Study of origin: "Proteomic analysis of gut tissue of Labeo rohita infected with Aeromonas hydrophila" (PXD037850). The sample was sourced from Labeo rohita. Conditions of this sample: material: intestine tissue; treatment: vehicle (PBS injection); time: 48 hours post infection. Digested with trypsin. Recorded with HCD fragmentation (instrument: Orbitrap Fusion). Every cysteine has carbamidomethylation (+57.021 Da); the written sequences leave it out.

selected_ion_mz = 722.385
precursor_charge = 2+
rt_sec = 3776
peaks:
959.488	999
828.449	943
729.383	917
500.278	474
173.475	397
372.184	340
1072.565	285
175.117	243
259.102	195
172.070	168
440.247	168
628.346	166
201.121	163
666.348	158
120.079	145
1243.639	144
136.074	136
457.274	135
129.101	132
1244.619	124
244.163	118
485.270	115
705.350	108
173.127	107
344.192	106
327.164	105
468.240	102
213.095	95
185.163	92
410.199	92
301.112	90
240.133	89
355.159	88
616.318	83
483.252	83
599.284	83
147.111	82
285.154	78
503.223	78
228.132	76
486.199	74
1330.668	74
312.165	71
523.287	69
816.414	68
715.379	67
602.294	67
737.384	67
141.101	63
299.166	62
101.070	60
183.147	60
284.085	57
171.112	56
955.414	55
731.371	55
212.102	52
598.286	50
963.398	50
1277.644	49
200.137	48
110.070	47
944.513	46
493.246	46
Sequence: LSGNLMVTQPLDR - secure, 99%
Chemical formula: C61H106N18O20S; Calculated mass: 1442.7551 Da; Intensity explained: 67%; Bonds covered: 9 of 12; Observed mass: 1442.755 Da; Order not fixed by the main ion series: G3-N4, P10-D12
Assigned peaks: y8 = 959.488, y7 = 828.449, y6 = 729.383, y4 = 500.278, b4 = 372.184, y9 = 1072.565, y1 = 175.117, internal SGN = 259.102, internal GN = 172.070, internal TQPL = 440.247, b2 = 201.121, y11 = 1243.639, a5 = 457.274, b5 = 485.270, a2 = 173.127, a4 = 344.192, internal TQP = 327.164, b5-NH3 = 468.240, b3-H2O = 240.133, b4-NH3 = 355.159, y4-NH3 = 483.252, b6-NH3 = 599.284, internal GNL = 285.154, internal NL = 228.132, y12 = 1330.668, b8 = 816.414, b7 = 715.379, immonium Q = 101.070, internal NL-CO = 200.137